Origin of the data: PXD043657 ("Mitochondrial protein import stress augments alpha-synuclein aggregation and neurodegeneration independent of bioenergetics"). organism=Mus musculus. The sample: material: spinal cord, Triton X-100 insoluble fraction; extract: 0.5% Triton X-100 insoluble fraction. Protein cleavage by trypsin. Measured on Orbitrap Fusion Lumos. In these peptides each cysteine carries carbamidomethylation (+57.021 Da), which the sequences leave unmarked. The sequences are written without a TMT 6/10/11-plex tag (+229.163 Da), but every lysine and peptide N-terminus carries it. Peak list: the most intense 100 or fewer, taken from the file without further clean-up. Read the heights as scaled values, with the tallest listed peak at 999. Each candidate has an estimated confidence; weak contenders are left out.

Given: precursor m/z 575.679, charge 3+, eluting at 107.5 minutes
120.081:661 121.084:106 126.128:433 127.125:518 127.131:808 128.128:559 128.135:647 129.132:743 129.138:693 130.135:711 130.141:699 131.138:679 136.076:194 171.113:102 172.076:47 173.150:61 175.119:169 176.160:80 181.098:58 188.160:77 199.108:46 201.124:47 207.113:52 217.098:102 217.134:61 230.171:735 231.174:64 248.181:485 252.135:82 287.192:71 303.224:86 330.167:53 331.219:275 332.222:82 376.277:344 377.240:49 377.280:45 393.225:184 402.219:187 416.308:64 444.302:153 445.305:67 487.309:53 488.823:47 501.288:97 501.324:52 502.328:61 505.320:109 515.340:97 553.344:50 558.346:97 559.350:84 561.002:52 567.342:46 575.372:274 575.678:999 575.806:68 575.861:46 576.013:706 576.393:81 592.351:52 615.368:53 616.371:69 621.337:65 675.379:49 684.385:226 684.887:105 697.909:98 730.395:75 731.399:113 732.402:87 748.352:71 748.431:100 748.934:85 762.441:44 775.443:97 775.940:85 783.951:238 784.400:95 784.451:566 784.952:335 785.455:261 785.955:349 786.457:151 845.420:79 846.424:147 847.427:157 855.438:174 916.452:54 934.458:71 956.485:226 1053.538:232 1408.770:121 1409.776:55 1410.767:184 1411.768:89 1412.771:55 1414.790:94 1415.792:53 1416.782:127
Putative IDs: {"TLAILQIESEK with a sodium ion in place of a proton (+21.982 Da); the site is not settled": 0.40, "another sequence or form": 0.60}
Measured neutral mass: 1724.015 Da
Matched peaks:
126.128  reporter
127.125  reporter
127.131  reporter
128.128  reporter
128.135  reporter
129.132  reporter
129.138  reporter
130.135  reporter
130.141  reporter
131.138  reporter
230.171  whole tag
231.174  whole tag M+1
303.224  a1
331.219  b1
332.222  b1 M+1
376.277  y1
377.280  y1 M+1
416.308  a2
444.302  b2
445.305  b2 M+1
487.309  y2-18
505.320  y2
515.340  b3
575.678  parent^3
576.013  parent^3 M+1
592.351  y3
697.909  y10^2